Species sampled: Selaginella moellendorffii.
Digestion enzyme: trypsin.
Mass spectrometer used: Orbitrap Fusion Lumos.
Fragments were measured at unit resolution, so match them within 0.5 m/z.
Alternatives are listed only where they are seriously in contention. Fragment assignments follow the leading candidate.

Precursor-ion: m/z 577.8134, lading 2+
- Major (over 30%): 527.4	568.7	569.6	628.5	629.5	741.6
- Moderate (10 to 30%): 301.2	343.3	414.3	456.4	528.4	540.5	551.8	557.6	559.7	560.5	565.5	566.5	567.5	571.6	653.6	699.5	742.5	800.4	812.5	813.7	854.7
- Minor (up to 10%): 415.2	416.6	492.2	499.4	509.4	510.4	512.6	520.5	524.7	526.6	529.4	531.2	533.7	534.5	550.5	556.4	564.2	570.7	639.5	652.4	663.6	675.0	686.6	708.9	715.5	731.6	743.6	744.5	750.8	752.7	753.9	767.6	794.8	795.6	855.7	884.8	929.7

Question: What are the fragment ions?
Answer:
ion	m/z
y_3	343.3
y_4	456.4
y_5	571.6
y_6	628.5
y_7	741.6
y_8	854.7
y_10^2+	520.5
b_3	301.2
b_4	414.3
b_5	527.4
b_7	699.5
b_8	812.5
b_5-18	509.4
a_5	499.4
parent-18^2+	568.7
b_4 iso1	415.2
b_5 iso1	528.4
y_6 iso1	629.5
y_7 iso1	742.5
b_8 iso1	813.7
y_8 iso1	855.7

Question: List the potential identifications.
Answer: DGQLLGDLPAR
P(correct): 0.99

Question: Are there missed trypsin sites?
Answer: None present.

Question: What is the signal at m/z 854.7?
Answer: m/z: 854.7 | Ion: y_8 | Description: the last 8 residues (LLGDLPAR), charge 1+